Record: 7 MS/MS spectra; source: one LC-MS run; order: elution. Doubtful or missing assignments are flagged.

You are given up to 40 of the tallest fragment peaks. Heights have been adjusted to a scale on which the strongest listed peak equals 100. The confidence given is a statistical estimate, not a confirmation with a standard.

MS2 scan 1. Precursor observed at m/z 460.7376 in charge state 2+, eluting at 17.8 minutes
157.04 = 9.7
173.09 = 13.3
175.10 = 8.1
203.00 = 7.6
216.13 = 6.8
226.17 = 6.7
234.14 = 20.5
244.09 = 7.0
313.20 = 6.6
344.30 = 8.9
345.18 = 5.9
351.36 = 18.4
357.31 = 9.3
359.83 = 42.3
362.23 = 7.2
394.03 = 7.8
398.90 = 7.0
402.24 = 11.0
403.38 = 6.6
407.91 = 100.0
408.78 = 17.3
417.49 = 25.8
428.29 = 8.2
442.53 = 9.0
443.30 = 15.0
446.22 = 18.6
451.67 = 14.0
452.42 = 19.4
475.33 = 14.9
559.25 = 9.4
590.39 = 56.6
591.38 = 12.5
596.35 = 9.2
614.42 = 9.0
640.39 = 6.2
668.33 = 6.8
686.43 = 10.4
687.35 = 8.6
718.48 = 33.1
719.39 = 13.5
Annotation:
590.39,y5
359.83,y6²⁺
718.48,y6
417.49,y7²⁺
234.14,y2
446.22,b4
475.33,y4
451.67,p-H2O²⁺
719.39,y6+i
591.38,y5+i
559.25,b5
344.30,b6²⁺ or y3-H2O
428.29,b4-H2O
175.10,a2
203.00,b2
362.23,y3
216.13,y2-H2O
313.20,b3-H2O
Likeliest peptide: SDKDIQSK (0.95)
Molecular formula: C37H65N11O16
Calculated mass: 919.4611 Da
Precursor mass error: -0.5 ppm
Cleavages seen: 6 of 7
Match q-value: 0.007
Observed mass: 919.461 Da

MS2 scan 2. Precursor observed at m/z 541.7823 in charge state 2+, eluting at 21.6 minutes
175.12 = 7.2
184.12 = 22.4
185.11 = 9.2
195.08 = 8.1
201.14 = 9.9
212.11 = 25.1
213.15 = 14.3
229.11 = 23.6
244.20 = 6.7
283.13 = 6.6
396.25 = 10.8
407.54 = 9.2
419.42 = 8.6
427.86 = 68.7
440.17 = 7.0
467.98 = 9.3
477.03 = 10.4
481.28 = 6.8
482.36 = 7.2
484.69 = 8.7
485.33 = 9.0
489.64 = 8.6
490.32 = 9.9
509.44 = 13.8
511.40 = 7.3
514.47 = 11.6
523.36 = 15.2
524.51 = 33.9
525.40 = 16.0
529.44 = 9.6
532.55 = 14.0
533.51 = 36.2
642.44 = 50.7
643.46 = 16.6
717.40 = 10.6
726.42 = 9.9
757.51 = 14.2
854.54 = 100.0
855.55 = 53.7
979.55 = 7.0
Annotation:
854.54,y7
427.86,y7²⁺
855.55,y7+i
642.44,y5
212.11,b2-NH3
229.11,b2
643.46,y5+i
757.51,y6
201.14,a2
529.44,y4
511.40,y4-H2O
Likeliest peptide: NNPDIRPEK (0.90)
Molecular formula: C45H75N15O16
Calculated mass: 1081.5516 Da
Precursor mass error: -1.5 ppm
Cleavages seen: 4 of 8
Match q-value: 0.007
Observed mass: 1081.550 Da

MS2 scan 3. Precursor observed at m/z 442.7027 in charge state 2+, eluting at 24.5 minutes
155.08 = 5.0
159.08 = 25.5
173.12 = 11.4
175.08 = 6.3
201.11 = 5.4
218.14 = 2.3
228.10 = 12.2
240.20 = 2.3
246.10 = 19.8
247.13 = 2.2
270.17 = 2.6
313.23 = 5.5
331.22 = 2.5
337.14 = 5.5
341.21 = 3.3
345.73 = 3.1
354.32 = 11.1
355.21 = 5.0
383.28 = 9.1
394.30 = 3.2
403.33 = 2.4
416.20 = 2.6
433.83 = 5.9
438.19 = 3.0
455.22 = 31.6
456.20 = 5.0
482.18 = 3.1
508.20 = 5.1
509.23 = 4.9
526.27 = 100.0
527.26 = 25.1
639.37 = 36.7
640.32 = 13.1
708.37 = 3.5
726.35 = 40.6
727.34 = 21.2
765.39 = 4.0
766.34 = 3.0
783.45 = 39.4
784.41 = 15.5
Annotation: nothing assigned
Likeliest peptide: unassigned
Observed mass: 883.391 Da

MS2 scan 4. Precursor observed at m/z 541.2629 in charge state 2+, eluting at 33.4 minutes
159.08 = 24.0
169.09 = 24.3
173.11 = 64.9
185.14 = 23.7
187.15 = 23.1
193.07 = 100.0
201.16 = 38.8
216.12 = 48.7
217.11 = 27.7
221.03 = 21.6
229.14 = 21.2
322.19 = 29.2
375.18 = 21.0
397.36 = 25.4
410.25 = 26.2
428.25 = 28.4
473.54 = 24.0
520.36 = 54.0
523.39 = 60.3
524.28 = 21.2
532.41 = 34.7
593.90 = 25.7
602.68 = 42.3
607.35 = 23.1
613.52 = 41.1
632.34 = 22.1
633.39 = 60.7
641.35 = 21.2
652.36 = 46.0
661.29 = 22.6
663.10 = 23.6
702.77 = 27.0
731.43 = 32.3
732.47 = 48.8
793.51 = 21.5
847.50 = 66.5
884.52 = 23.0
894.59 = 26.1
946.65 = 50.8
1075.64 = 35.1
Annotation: nothing assigned
Likeliest peptide: no confident match
Observed mass: 1080.511 Da

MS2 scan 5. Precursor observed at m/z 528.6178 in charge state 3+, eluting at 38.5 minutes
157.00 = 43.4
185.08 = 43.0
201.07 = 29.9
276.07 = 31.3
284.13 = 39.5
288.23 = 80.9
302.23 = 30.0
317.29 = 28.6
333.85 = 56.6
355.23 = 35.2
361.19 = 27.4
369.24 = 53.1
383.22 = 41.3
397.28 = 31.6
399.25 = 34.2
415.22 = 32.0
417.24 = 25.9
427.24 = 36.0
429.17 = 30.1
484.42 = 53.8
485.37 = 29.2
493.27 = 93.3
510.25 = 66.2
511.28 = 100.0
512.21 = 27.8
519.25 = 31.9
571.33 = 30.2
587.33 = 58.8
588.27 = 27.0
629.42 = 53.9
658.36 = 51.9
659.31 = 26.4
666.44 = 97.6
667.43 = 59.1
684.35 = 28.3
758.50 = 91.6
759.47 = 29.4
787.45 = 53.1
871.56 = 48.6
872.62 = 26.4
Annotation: nothing assigned
Likeliest peptide: no peptide assigned
Observed mass: 1582.832 Da

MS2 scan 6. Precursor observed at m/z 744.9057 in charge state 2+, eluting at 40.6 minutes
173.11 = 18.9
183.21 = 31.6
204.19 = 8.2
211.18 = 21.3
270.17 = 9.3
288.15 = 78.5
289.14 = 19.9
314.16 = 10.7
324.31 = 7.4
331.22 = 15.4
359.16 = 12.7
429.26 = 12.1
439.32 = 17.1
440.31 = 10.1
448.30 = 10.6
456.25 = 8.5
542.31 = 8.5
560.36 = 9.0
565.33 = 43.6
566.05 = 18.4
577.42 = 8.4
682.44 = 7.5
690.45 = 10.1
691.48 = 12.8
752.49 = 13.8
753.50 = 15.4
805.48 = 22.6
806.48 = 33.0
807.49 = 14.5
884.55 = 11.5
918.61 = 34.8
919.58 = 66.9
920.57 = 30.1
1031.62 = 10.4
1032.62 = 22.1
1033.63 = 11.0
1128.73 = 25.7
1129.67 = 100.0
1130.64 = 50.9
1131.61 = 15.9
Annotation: nothing assigned
Likeliest peptide: none found
Observed mass: 1487.797 Da

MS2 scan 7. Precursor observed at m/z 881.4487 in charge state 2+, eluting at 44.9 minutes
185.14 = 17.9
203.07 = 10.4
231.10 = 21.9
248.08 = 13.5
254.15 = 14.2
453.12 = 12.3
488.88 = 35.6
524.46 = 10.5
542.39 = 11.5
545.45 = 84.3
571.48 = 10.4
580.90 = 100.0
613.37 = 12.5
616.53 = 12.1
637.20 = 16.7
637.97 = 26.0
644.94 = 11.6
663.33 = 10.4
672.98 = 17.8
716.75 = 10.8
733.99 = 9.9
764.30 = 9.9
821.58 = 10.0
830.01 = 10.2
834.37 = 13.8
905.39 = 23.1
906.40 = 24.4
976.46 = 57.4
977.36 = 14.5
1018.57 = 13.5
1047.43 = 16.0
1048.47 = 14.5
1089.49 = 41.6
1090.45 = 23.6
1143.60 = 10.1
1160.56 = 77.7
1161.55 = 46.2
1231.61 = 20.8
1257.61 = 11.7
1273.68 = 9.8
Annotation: nothing assigned
Likeliest peptide: unassigned
Observed mass: 1760.883 Da

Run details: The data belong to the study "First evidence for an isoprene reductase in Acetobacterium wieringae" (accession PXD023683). An anaerobic enrichment culture dominated by Acetobacterium wieringae (with a minor Comamonas sp.) was grown on H2/bicarbonate with or without isoprene to find proteins involved in isoprene reduction to methylbutene. Label-free comparative metaproteomics of replicate cultures from both conditions was combined with metagenome-assembled genomes. Sample details: organism: enrichment culture (Acetobacterium wieringae and Comamonas sp.); material: cells; medium: H2/bicarbonate minimal medium; treatment: no isoprene; time: 10 days. The digestion used trypsin. MS2 spectra: HCD, acquired on Orbitrap Fusion Lumos. MS2 resolution: low (0.5 m/z tolerance).